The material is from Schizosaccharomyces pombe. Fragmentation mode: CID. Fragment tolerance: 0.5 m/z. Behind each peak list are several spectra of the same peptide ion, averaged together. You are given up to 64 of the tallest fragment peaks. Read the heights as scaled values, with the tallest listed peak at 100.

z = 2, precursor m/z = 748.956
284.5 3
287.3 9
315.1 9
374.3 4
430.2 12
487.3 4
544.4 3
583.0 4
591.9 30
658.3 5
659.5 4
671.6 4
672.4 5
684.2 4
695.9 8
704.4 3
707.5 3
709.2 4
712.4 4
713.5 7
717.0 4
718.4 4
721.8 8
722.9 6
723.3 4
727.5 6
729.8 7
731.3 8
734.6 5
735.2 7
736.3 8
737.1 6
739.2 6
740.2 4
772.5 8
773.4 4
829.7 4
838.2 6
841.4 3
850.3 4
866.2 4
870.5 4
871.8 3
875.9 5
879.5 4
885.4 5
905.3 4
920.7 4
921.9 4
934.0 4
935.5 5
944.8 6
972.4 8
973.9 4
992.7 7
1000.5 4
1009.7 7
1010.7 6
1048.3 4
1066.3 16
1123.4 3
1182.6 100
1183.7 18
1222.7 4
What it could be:
  SGGIPLSITAILVAGK [99%]
PTMs: none
Monoisotopic mass: 1495.8974 Da
Protein match: tRNA (32-2'-O)-methyltransferase regulator trm732 (trm732, O60081)
Protein positions: 777-792
Protein's organism: Schizosaccharomyces pombe
Fragment annotation: 1182.6 y12; 591.9 y12(2+); 1183.7 y12 M+1; 287.3 a4; 315.1 b4; 772.5 y8; 885.4 y9; 1222.7 b13; 487.3 y5; 374.3 y4; 879.5 b10-H2O; 773.4 y8 M+1; 707.5 b8-H2O